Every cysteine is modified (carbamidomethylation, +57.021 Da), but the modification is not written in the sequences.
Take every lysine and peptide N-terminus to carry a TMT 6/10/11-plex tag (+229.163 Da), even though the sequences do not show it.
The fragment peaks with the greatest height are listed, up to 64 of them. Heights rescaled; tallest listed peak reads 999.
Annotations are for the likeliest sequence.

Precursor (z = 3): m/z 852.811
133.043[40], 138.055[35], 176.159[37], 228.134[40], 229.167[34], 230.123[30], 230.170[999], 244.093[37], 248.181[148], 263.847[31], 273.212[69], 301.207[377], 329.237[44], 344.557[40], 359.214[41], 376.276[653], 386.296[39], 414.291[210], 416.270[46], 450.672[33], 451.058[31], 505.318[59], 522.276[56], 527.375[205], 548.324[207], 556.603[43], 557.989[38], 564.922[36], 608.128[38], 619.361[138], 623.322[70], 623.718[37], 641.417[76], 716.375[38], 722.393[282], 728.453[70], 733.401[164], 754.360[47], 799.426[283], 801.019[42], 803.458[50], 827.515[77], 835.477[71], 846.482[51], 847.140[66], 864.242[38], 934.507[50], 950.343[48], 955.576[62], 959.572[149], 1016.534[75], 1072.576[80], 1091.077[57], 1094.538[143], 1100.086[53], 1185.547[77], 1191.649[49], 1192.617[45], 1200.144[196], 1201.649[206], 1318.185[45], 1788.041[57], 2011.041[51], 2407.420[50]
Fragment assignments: {"int(IN)": 228.134, "tag ion": 230.170, "int(AGD)": 244.093, "a1": 273.212, "b1": 301.207, "y1": 376.276, "a2": 386.296, "b2": 414.291, "b3": 527.375, "y3": 548.324, "y4": 619.361, "b4": 641.417, "y5-NH3": 716.375, "b5": 728.453, "y5": 733.401, "b12++": 799.426, "b6": 827.515, "y6": 846.482, "prec-NH3+++": 847.140, "b7": 955.576, "y7": 959.572, "b18++": 1091.077}
Assignment: ALINSVQQNREDILNAGDK, 99%
Chemical formula: C103[13C]8H188N30[15N]2O36
Calculated mass: 2555.4073 Da
Share of listed intensity explained: 60%
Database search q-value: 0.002
From protein: Non-structural maintenance of chromosomes element 4 homolog A (NSMCE4A, Q9NXX6)
Protein positions: 91-109
Measured neutral mass: 2555.411 Da

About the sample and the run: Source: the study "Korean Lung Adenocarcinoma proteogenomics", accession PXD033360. Source species: Homo sapiens. Recorded for this sample: material: lung tissue; clinical group: never-smoker lung adenocarcinoma without EGFR or ALK alteration; extract: tryptic peptides, high-pH reversed-phase fraction, global proteome; fraction: 3. Digested with trypsin. Spectra were acquired by HCD fragmentation; the instrument was Q Exactive.